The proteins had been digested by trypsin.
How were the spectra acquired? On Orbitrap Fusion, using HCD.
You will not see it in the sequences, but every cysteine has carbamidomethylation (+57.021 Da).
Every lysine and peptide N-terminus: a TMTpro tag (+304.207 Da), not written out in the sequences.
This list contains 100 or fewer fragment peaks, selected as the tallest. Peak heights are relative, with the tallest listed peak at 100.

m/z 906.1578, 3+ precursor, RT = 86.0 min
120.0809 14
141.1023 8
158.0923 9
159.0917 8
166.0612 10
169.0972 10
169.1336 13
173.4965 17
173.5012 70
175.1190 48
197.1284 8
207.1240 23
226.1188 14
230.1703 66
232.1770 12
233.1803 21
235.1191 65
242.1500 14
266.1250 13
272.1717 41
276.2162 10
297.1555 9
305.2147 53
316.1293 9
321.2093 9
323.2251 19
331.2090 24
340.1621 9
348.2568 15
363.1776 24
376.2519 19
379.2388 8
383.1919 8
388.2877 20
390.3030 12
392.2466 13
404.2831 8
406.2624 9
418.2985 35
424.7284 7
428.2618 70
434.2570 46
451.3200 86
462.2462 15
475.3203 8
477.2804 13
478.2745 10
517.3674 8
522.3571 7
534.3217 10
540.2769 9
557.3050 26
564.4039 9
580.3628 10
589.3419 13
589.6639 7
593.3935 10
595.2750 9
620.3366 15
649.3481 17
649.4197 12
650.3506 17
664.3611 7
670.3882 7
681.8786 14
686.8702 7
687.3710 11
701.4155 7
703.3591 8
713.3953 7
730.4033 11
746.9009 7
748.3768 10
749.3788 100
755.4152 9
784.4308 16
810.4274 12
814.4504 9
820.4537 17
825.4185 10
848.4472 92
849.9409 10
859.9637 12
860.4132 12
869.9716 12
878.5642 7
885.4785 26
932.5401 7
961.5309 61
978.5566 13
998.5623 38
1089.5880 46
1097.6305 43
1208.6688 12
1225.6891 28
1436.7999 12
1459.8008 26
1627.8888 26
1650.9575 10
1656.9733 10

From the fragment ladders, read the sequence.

With a charge of 3+, the precursor at m/z 906.1578 amounts to 2715.452 Da as a neutral molecule.

Reading from the C-terminal end, the y series starts at water plus a proton (19.018):
y1 175.1190: +156.1012 = R
y(n) 331.2090: +156.0900 = a gap consistent with R, or G + V
y(n) 557.3050: +226.0960 = a gap consistent with E + P
y(n) 670.3882: +113.0832 = L/I
y(n) 784.4308: +114.0426 = N
y(n) 885.4785: +101.0477 = T
y(n) 998.5623: +113.0838 = L/I
y(n) 1097.6305: +99.0682 = V
y(n) 1225.6891: +128.0586 = Q
y(n) 1459.8008: +234.1117 = a gap consistent with A + Y, or F + S, or H + P
y(n) 1627.8888: +168.0880 = a gap consistent with A + P
Subtracting the last y ion from MH+: 1088.57 = an unassigned stretch

In the b series, reading runs from the N-terminus and begins at a proton (1.007):
b1 434.2570: +433.2497 = E with the terminal +304.21
b2 620.3366: +186.0796 = W
b3 749.3788: +129.0422 = E
b4 848.4472: +99.0684 = V
b5 961.5309: +113.0837 = L/I
b6 1089.5880: +128.0571 = Q

From these steps alone: EWEVLQ[168.0880][234.1117]QVLTNL[226.0960][156.0900]R. Each L may be isoleucine.

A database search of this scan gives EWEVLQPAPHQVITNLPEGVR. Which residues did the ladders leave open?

The gap of 168.0880 is PA, calculated 168.090.
The gap of 234.1117 is PH, calculated 234.112.
The gap of 226.0960 is PE, calculated 226.095.
The gap of 156.0900 is GV, calculated 156.090.
The whole peptide comes to 2715.467 Da, against 2715.452 measured.

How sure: 0.90
Identified fragments: y1-NH3 158.0923, imm. W 159.0917, y1 175.1190, int(QPA) 297.1555, tag ion 305.2147, y3 331.2090, int(PHQ) 363.1776, int(PEGV) 383.1919, a1 406.2624, b1 434.2570, int(PHQV) 462.2462, int(HQVI) 478.2745, y5-NH3 540.2769, y5 557.3050, b2 620.3366, y6 670.3882, y12++ 681.8786, y13++ 730.4033, b3 749.3788, y7 784.4308, b11++ 810.4274, y15++ 814.4504, a4 820.4537, b4 848.4472, b12++ 859.9637, y16-NH3++ 869.9716, y8 885.4785, b5 961.5309, y9 998.5623, b6 1089.5880, y10 1097.6305, y11-NH3 1208.6688, y11 1225.6891, y13 1459.8008, y15 1627.8888